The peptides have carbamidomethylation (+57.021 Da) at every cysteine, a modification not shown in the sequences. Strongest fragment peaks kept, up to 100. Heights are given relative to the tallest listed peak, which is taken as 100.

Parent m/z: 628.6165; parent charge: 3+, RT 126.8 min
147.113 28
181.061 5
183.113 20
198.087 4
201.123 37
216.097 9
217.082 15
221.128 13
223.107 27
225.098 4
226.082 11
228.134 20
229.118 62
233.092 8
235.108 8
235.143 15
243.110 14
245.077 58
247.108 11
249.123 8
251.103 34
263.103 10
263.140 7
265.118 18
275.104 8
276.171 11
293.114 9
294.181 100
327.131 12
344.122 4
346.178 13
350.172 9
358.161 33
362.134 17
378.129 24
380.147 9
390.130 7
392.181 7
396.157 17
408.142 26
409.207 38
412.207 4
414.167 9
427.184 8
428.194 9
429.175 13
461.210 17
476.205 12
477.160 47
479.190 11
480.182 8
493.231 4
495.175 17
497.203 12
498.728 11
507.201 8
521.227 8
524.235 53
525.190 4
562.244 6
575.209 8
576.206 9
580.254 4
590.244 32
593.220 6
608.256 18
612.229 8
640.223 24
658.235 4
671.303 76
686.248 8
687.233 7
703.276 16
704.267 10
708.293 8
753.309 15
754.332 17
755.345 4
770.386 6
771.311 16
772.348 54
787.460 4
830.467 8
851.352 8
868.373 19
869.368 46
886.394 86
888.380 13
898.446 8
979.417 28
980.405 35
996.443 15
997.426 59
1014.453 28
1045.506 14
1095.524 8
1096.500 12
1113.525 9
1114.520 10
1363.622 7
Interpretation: IDEYSYVQNTFDDFK (almost certain)
Mods: none
Chemical formula: C86H118N18O30
Calculated mass: 1882.8261 Da
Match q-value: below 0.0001
Neutral mass: 1882.828 Da
Order taken from the database: I1-D2
Fragment ions: [(147.113, "y1+"), (198.087, "int. NT-H2O"), (201.123, "a2+"), (216.097, "int. NT"), (217.082, "int. DE-CO"), (221.128, "int. TF-CO"), (223.107, "int. YS-CO"), (228.134, "int. VQ"), (229.118, "b2+"), (233.092, "int. YS-H2O"), (235.108, "int. FD-CO"), (235.143, "int. YV-CO"), (243.110, "int. QN"), (245.077, "int. DE"), (249.123, "int. TF"), (251.103, "int. YS"), (263.103, "int. FD"), (263.140, "int. YV"), (265.118, "int. EY-CO"), (275.104, "int. EY-H2O"), (276.171, "y2-H2O+"), (293.114, "int. EY"), (294.181, "y2+"), (350.172, "int. SYV"), (358.161, "b3+"), (362.134, "int. EYS-H2O"), (378.129, "int. FDD"), (380.147, "int. EYS"), (390.130, "int. DEY-H2O"), (392.181, "y3-NH3+"), (396.157, "int. YSY-H2O"), (408.142, "int. DEY"), (409.207, "y3+"), (414.167, "int. YSY"), (493.231, "a4+"), (495.175, "int. DEYS"), (498.728, "y8-H2O++"), (521.227, "b4+"), (524.235, "y4+"), (590.244, "b5-H2O+"), (608.256, "b5+"), (671.303, "y5+"), (753.309, "b6-H2O+"), (772.348, "y6+"), (869.368, "y7-NH3+"), (886.394, "y7+"), (996.443, "y8-H2O+"), (997.426, "y8-NH3+"), (1014.453, "y8+"), (1096.500, "y9-NH3+"), (1113.525, "y9+"), (1114.520, "y9+ isotope"), (1363.622, "y11+")]

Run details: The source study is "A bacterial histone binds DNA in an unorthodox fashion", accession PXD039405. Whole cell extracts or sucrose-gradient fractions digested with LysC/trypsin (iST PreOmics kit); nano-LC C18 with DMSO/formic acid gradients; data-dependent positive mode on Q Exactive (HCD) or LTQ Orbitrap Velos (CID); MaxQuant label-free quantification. Sample details: organism: Bdellovibrio bacteriovorus; material: cells; extract: whole cell extract; method: Q Exactive, HCD, 120 min gradient. Proteins were subjected to digestion with trypsin. Fragmentation mode: HCD.